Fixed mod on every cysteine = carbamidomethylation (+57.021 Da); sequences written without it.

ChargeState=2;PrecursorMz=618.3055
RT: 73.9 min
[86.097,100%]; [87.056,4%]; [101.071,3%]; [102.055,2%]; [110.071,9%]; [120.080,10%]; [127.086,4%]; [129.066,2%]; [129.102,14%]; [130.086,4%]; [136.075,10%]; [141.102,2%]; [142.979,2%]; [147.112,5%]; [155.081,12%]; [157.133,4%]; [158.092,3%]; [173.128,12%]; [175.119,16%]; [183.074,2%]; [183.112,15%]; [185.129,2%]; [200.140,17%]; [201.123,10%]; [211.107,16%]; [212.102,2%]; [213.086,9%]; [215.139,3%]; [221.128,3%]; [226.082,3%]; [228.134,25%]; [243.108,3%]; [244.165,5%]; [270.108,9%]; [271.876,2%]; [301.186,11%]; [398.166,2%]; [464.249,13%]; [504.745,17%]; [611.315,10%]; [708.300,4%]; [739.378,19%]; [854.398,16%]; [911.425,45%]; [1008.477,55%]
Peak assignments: 86.097: immonium L/I | 87.056: immonium N | 101.071: internal-GA-CO | 120.080: immonium F | 127.086: internal-PG-CO | 129.066: internal-GA | 129.102: y1-H2O | 130.086: y1-NH3 | 136.075: immonium Y | 147.112: y1 | 155.081: internal-PG | 200.140: a2 | 211.107: b2-NH3 | 212.102: internal-NP | 228.134: b2 | 244.165: y2 | 270.108: internal-PGD | 301.186: y3 | 398.166: internal-PGDGA | 464.249: y4 | 504.745: y10²⁺ | 611.315: y5 | 739.378: y7 | 854.398: y8 | 911.425: y9 | 1008.477: y10
Plausible peptides:
* INPGDGAFYGPK 0.50
* LNPGDGAFYGPK 0.50

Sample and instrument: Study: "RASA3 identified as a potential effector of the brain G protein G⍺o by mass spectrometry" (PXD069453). Origin (species): Mus musculus. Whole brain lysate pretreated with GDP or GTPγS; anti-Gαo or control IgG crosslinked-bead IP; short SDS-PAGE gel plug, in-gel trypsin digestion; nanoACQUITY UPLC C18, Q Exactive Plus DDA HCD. The sample: material: whole brain lysate immunoprecipitate; treatment: anti-Gαo IP, GDP; dose: 100 µM nucleotide; extract: gel plug in-gel tryptic digest. Digestion of the proteins employed trypsin. Which instrument? Q Exactive Plus.